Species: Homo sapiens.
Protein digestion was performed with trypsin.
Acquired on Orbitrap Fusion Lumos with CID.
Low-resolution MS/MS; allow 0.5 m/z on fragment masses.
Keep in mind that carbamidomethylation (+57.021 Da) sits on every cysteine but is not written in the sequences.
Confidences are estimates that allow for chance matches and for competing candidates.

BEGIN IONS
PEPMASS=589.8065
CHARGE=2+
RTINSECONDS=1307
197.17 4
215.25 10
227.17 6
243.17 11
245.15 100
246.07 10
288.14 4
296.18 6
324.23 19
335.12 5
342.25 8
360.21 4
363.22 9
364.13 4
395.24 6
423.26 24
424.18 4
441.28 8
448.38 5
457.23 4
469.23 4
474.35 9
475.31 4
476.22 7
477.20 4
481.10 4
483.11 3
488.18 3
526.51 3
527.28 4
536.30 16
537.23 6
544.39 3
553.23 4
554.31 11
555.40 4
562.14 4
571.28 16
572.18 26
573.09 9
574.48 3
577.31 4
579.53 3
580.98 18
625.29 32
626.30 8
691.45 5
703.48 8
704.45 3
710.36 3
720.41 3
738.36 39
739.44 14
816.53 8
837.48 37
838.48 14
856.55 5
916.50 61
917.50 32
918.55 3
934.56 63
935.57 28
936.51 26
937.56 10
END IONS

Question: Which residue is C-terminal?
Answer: Glutamate, symbol E.

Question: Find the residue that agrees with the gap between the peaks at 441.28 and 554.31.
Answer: Observed 113.03, residue mass 113.08, matched to leucine or isoleucine (L/I).

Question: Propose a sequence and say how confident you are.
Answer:
1. EIVVIHQDPE [0.99]

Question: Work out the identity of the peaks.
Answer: a2 215.25 | y2-H2O 227.17 | b2 243.17 | y2 245.15 | b3-H2O 324.23 | b3 342.25 | y3 360.21 | b4-H2O 423.26 | b4-H2O isotope 424.18 | b4 441.28 | y4 488.18 | b5-H2O 536.30 | b5-H2O isotope 537.23 | b5 554.31 | b5 isotope 555.40 | precursor-H2O++ 580.98 | y5 625.29 | y5 isotope 626.30 | b6 691.45 | y6-H2O 720.41 | y6 738.36 | y6 isotope 739.44 | y7 837.48 | y7 isotope 838.48 | b8-H2O 916.50 | b8-H2O isotope 917.50 | b8 934.56 | b8 isotope 935.57 | y8 936.51 | y8 isotope 937.56

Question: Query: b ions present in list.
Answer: b2, b3, b4, b5, b6 and b8.

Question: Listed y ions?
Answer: y2, y3, y4, y5, y6, y7 and y8.

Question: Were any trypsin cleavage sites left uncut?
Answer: None.

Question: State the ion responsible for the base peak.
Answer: m/z 245.15 is due to y2, that is, the last 2 residues (PE), charge 1+.